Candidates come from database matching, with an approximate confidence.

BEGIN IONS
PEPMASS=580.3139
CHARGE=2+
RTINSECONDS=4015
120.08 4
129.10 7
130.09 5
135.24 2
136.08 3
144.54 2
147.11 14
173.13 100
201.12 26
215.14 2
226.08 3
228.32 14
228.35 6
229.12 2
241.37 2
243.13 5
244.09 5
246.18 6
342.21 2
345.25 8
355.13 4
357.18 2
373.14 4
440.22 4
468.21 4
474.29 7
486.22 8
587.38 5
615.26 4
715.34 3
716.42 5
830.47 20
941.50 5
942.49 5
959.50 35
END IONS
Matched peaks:
ion	m/z
y1	147.11
y2	246.18
y3	345.25
y4	474.29
y5	587.38
y6	716.42
y7	830.47
y8	959.50
b2	201.12
y1-H2O	129.10
y1-NH3	130.09
y8-H2O	941.50
y8-NH3	942.49
a2	173.13
int LE-CO	215.14
int EN-H2O	226.08
int EV	229.12
int LE	243.13
int EN	244.09
int LEV	342.21
int ENE-H2O	355.13
int LEN	357.18
int ENE	373.14
int LENE	486.22
Interpretation: SLENELEVVK, 99%
Formula: C50H86N12O19 | Monoisotopic mass: 1158.6132 Da | Precursor error: +0.0 ppm | Bond coverage: 8 of 9 | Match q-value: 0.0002

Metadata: The sample was sourced from Kingella kingae PYKK081. Experimental condition: strain: KK03; genotype: wild type; material: purified type IV pili; medium: chocolate agar. The proteins were cleaved with trypsin. Source instrument: Orbitrap Exploris 480.